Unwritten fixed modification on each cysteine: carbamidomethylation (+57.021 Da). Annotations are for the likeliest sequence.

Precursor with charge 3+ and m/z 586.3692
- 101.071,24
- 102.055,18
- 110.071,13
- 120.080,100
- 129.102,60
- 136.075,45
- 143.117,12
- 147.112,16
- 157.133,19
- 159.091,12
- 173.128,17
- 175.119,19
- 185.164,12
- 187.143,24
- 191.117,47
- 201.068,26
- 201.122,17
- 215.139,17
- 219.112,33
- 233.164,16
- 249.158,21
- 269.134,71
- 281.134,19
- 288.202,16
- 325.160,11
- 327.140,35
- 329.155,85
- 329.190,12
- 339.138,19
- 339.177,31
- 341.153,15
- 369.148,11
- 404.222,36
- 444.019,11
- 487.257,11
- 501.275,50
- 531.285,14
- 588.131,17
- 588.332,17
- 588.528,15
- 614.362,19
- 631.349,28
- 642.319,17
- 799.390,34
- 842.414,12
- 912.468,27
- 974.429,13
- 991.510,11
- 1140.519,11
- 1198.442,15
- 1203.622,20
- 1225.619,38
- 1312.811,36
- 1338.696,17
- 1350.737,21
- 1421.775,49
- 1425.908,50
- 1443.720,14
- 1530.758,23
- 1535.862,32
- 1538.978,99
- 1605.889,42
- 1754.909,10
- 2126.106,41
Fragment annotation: y1 at 147.112, y11 at 1312.811, y12 at 1425.908, y13 at 1538.978, b2 at 219.112, y1-H2O at 129.102, a2 at 191.117, Imm-Q at 101.071, Imm-E at 102.055, Imm-F at 120.080
Sequences that fit:
  AFLIEEQKIVVKVLK - 0.90
Modified residues: none; Monoisotopic mass: 1756.0862 Da; Backbone bonds with an ion: 4 of 14; Order not fixed by the main ion series: A1-F2, E5-L14

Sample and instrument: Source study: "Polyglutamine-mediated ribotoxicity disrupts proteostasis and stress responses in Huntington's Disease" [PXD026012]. The study covers Homo sapiens and Mus musculus. Sample conditions: method: HCD, Orbitrap MS/MS peak list (MaxQuant). Digestion of the proteins employed trypsin. These are deconvoluted peaks, so an ion of higher charge, the precursor included, can appear at its 1+ m/z.